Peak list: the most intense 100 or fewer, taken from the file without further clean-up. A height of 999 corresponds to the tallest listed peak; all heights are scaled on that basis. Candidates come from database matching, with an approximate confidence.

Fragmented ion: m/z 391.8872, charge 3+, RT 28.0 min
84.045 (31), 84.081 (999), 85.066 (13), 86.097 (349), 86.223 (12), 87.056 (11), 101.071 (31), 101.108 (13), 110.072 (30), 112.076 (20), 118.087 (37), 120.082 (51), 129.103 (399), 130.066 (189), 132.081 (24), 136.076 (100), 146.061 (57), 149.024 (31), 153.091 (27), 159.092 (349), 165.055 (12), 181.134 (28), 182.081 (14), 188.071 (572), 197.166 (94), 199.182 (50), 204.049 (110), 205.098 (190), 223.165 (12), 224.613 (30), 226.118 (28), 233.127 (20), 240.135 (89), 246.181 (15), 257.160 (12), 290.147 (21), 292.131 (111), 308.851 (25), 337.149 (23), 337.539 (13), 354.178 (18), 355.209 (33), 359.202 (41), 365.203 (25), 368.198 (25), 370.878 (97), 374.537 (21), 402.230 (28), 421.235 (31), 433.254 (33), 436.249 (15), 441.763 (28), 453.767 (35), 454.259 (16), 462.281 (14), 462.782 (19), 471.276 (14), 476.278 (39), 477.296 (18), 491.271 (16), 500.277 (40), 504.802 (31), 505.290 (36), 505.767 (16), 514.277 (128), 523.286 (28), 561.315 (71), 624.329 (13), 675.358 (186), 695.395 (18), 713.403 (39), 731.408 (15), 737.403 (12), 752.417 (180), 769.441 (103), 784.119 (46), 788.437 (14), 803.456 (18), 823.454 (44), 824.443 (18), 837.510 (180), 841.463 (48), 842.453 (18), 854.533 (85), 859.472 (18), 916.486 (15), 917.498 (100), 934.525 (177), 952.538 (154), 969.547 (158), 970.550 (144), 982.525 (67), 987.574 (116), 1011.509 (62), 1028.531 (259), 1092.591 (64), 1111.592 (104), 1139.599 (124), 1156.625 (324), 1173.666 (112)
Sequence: KQNKNRISW, 0.99
Formula: C51H84N18O14
Calculated monoisotopic mass: 1172.6414 Da
Backbone bonds with an ion: 8 of 8
From protein: DNA (cytosine-5)-methyltransferase 1 (DNMT1, P26358)
Position in protein: 725-733
Order not shown by the fragments: none
Ion assignments:
84.08 → imm(K-NH3)
86.10 → imm(L/I)
159.09 → imm(W)
1028.53 → y8-NH3
205.10 → y1
675.36 → y5
752.42 → b6-NH3
969.55 → b8
952.54 → b8-NH3
970.55 → b8 M+1
514.28 → y8-H2O^2
292.13 → y2
769.44 → b6
917.50 → y7
240.14 → b2-NH3
561.32 → y4
476.28 → b8-H2O^2
433.25 → b7-NH3^2
101.07 → imm(Q)
84.05 → imm(Q-NH3)
402.23 → y6^2
523.29 → y8^2
441.76 → b7^2
354.18 → b3-NH3
803.46 → y6
101.11 → a1
257.16 → b2
87.06 → imm(N)

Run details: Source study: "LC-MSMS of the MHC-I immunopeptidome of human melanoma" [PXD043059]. The sample comes from Homo sapiens. Experimental condition: extract: MHC class I immunoprecipitated peptides. Note that the peptides were measured with no protease digestion. The mass spectrometer was orbitrap.